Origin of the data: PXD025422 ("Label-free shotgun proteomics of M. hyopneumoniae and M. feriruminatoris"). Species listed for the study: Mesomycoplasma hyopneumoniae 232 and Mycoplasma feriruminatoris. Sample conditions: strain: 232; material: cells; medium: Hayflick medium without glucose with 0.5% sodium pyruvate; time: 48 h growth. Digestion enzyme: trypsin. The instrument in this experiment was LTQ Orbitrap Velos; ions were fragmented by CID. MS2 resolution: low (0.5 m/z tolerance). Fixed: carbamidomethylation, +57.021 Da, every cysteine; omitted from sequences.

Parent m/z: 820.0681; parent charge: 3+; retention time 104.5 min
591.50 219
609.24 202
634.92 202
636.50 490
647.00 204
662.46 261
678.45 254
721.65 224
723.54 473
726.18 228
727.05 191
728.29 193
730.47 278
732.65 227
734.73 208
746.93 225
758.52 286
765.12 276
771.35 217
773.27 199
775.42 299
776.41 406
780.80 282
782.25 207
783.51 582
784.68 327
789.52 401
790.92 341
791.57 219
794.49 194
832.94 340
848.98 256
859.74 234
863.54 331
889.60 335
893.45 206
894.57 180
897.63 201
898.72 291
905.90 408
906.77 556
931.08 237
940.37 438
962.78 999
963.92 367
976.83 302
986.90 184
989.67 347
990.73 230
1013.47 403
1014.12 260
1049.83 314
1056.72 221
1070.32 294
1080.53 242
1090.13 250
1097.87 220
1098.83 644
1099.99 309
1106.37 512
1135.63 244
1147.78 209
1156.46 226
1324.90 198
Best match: M[Oxidation]LTFAPNFGEEALQVASGM[Oxidation]ALTK, strong
Modifications: oxidation on M1 and oxidation on M19; Theoretical neutral mass: 2457.1920 Da; Mass error: -3.9 ppm; Share of listed intensity explained: 25%; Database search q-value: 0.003; Taxon: Mesomycoplasma hyopneumoniae; Neutral mass: 2457.182 Da; Residues whose order the peaks leave open: L2-A5, P6-N7, F8-G9, E10-A12, L13-Q14, G18-M19, T22-K23
Ion assignments:
* 636.50 = y6
* 723.54 = y7
* 794.49 = y8
* 893.45 = y9
* 732.65 = y14(2+)
* 940.37 = y18(2+)
* 1156.46 = y22(2+)
* 791.57 = b7
* 1324.90 = b12
* 783.51 = b14(2+)
* 832.94 = b15(2+)
* 1014.12 = b19(2+)
* 1049.83 = b20(2+)
* 1106.37 = b21(2+)
* 859.74 = b16-H2O(2+)